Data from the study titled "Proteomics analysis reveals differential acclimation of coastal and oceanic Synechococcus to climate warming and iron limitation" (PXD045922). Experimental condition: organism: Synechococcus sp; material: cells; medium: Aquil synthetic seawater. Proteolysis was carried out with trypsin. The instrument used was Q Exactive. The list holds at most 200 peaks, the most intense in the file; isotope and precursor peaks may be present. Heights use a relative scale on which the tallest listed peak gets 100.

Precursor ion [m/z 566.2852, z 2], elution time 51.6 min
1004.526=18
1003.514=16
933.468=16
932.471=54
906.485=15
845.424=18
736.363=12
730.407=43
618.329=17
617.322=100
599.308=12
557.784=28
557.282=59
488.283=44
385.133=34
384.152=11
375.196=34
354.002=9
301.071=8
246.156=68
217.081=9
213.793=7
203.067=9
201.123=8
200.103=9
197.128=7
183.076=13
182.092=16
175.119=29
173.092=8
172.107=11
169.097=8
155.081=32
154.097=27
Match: QASDIEIEAR
P(correct): 99%
PTMs: none; Molecular formula: C46H78N14O19; Theoretical neutral mass: 1130.5568 Da; Precursor mass error: -0.8 ppm; Backbone bonds with an ion: 9 of 9
Interpreted peaks: 617.322 y5; 246.156 y2; 557.282 prec-18^2; 932.471 y8; 488.283 y4; 730.407 y6; 385.133 b4-17; 375.196 y3; 175.119 y1; 557.784 prec-18^2 iso1; 845.424 y7; 1004.526 y9 iso1; 618.329 y5 iso1; 182.092 b2-18; 1003.514 y9; 933.468 y8 iso1; 183.076 b2-17; 599.308 y5-18; 172.107 a2; 384.152 b4-18; 200.103 b2; 203.067 internal SD